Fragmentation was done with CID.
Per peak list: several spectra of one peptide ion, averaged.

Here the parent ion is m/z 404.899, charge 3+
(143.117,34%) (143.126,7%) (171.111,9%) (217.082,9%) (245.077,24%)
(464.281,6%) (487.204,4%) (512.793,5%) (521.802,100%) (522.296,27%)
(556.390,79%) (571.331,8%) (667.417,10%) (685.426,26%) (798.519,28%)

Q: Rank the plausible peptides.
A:
* AVDEIEPALKK	0.99

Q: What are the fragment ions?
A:
y9^2 521.802
y5 556.390
a2 143.117
y7 798.519
y9^2+i 522.296
y6 685.426
DE internal 245.077
y6-H2O 667.417
DE-CO internal 217.082
b2 171.111
y10^2 571.331
y8^2 464.281
y9-H2O^2 512.793
DEIE internal 487.204

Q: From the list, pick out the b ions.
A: b2.

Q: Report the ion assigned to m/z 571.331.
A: mz=571.331; ion=y10^2; description=the last 10 residues (VDEIEPALKK), charge 2+